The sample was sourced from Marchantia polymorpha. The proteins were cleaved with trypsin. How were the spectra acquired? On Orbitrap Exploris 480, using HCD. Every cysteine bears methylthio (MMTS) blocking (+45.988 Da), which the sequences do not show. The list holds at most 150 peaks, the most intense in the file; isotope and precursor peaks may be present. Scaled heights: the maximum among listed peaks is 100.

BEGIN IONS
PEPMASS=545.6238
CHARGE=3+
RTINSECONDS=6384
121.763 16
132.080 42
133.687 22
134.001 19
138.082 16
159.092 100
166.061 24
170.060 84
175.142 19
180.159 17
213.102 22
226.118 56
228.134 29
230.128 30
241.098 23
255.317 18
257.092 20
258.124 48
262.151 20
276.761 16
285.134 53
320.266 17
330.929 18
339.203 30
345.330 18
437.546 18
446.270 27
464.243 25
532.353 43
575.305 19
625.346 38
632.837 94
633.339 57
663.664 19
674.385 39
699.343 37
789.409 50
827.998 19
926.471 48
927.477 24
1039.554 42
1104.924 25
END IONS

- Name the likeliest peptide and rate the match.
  {"WAIPQLHDIDALSR": "very high"}

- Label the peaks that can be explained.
  159.092 imm W
632.837 y11^2+
633.339 y11^2+ M+1
789.409 y7
926.471 y8
258.124 b2
1039.554 y9
674.385 y6
339.203 internal-IPQ
230.128 a2
446.270 y4
927.477 y8 M+1
262.151 y2
575.305 y10-H2O^2+

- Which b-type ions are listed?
  b2.

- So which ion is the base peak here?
  That peak, m/z 159.092, is imm W: the immonium ion of tryptophan.

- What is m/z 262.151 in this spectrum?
  m/z 262.151 is y2: the last 2 residues (SR), charge 1+.